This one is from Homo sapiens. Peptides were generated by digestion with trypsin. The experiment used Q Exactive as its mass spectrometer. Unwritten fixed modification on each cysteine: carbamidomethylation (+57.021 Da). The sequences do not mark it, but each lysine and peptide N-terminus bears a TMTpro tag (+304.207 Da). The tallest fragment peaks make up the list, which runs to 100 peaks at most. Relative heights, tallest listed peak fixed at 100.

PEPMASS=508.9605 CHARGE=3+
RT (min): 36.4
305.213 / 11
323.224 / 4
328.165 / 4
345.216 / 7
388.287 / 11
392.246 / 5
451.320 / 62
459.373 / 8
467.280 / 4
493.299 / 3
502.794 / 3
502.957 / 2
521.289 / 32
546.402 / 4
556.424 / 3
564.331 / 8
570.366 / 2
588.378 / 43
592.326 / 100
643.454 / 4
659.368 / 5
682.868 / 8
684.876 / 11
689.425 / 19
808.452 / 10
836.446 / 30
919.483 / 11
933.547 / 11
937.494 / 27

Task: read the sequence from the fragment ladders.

The precursor's neutral mass is 1523.860 Da, given m/z 508.9605 and charge 3+.

y-ion series, C-terminus onward, starting at 19.018 (water plus a proton):
y1 451.320: +432.302 = K(+304.21)
y2 588.378: +137.058 = H
y3 689.425: +101.047 = T
y5 933.547: +244.122 = a gap, perhaps F + P, or L/I + M
Difference between MH+ and the last y ion: 591.32 = a gap, perhaps T + W, after taking off the terminal +304.21

From a start of one proton (1.007), the b ions read from the N-terminal end:
b1 392.246: +391.239 = S with the terminal +304.21
b2 521.289: +129.043 = E
b3 592.326: +71.037 = A
b5 836.446: +244.120 = a gap, perhaps F + P, or L/I + M
b6 937.494: +101.048 = T
How far from the last b ion to MH+ minus water? 569.36 = a gap, perhaps H + K(+304.21)

Combined: SEA[244.120]THK. These steps give only the mass of each gap.

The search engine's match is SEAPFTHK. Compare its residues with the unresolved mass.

Gap 244.120 -> PF (244.121)
Peptide mass: 1523.859 Da (calculated).

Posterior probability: 99%
Identified fragments: 451.32 = y1 | 588.38 = y2 | 689.43 = y3 | 345.22 = y3++ | 933.55 = y5 | 467.28 = y5++ | 502.79 = y6++ | 392.25 = b1 | 521.29 = b2 | 592.33 = b3 | 836.45 = b5 | 937.49 = b6 | 570.37 = y2-H2O | 919.48 = b6-H2O | 564.33 = a3 | 808.45 = a5 | 502.96 = p-H2O+++ | 305.21 = tag ion